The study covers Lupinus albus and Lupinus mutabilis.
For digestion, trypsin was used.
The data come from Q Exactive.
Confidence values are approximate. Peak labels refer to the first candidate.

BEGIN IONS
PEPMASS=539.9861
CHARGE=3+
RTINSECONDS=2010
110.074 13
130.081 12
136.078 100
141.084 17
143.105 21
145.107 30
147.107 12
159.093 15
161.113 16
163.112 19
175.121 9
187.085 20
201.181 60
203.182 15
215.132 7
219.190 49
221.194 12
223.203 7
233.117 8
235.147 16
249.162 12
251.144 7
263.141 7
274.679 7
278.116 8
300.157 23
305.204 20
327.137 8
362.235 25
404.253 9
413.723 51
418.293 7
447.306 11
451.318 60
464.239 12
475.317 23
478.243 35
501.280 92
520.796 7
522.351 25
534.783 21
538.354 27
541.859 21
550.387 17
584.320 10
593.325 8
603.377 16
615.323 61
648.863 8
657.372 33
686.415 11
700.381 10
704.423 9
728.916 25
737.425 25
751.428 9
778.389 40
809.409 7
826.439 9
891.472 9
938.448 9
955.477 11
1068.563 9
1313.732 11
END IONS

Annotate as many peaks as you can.
451.318	y1
550.387	y2
274.679	b2²⁺
826.439	b4
413.723	b4²⁺
955.477	b5
478.243	b5²⁺
1068.563	b6
534.783	b6²⁺
584.320	b7²⁺
809.409	b4-NH3
938.448	b5-NH3
136.078	Imm-Y

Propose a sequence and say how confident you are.
[+304.2054]-SRYDEIVK[+304.2054] (confidence 99%)

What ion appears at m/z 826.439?
That peak, m/z 826.439, is b4: the first 4 residues (SRYD), charge 1+.